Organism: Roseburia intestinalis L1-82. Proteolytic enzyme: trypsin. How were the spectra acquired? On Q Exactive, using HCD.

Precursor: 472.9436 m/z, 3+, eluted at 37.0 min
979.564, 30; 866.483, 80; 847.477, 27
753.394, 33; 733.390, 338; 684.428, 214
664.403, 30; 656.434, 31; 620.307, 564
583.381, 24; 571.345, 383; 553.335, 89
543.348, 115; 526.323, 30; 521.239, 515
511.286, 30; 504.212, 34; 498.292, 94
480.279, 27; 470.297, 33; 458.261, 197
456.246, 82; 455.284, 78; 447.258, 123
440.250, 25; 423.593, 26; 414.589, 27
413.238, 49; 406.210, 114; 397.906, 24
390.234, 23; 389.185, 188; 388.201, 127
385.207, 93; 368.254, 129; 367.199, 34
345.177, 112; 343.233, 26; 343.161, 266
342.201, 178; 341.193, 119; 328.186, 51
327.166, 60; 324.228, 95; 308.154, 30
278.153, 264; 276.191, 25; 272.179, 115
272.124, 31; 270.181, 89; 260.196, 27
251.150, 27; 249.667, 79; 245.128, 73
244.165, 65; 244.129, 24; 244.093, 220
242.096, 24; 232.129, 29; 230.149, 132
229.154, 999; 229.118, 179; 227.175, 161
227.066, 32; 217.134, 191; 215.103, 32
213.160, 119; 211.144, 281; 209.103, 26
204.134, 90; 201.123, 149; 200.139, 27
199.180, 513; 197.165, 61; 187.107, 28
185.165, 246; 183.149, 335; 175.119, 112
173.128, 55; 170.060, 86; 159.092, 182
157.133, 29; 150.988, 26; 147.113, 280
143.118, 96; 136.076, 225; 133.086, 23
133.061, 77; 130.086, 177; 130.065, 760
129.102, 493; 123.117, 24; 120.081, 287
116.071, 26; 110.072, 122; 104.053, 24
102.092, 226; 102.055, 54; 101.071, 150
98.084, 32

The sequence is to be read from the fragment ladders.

At charge 3+, a precursor m/z of 472.9436 gives a neutral mass of 1415.809 Da.

We read the y series from the C-terminus, starting from water plus a proton (19.018):
y1 147.113: +128.095 = K
y2 278.153: +131.040 = M
y3 406.210: +128.057 = Q
y4 521.239: +115.029 = D
y5 620.307: +99.068 = V
y6 733.390: +113.083 = L/I
Between the last y ion and the whole peptide (MH+): 683.43 = a gap (residues unknown)

b series | from N-terminus | start H+ (1.007):
b2 230.149: +229.142 = maybe K + T; order not shown
b3 345.177: +115.028 = D
b4 458.261: +113.084 = L/I
b5 571.345: +113.084 = L/I
b6 684.428: +113.083 = L/I

The steps fix {229.142}DLLLLVDQMK, where a mass stands for residues that they leave open. Read L as L or I.

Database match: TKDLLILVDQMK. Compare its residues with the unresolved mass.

TK accounts for the 229.142 gap (calc. 229.143).
The whole peptide comes to 1415.806 Da, against 1415.809 measured.

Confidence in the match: confident, 99%
Annotated peaks: 620.307 is y5+; 521.239 is y4+; 129.102 is y1-H2O+; 571.345 is b5+; 733.390 is y6+; 147.113 is y1+; 343.161 is int VDQ; 278.153 is y2+; 684.428 is b6+; 458.261 is b4+; 389.185 is y3-NH3+; 342.201 is int DLL; 130.086 is y1-NH3+; 101.071 is immonium Q; 230.149 is b2+; 388.201 is y3-H2O+; 543.348 is a5+; 406.210 is y3+; 345.177 is b3+; 553.335 is b5-H2O+; 456.246 is int LVDQ; 455.284 is int DLLI; 327.166 is b3-H2O+; 328.186 is int LVD; 504.212 is y4-NH3+; 367.199 is y6++; 470.297 is int KDLL; 656.434 is a6+; 480.279 is y8++; 440.250 is b4-H2O+; 104.053 is immonium M
Likely co-fragmented peptide: LIPLIINNALHGK/3 at m/z 472.63, with 204.134 is y2+; 227.175 is b2+; 324.228 is b3+; 341.193 is y3+; 753.394 is y7+; 866.483 is y8+; 979.564 is y9+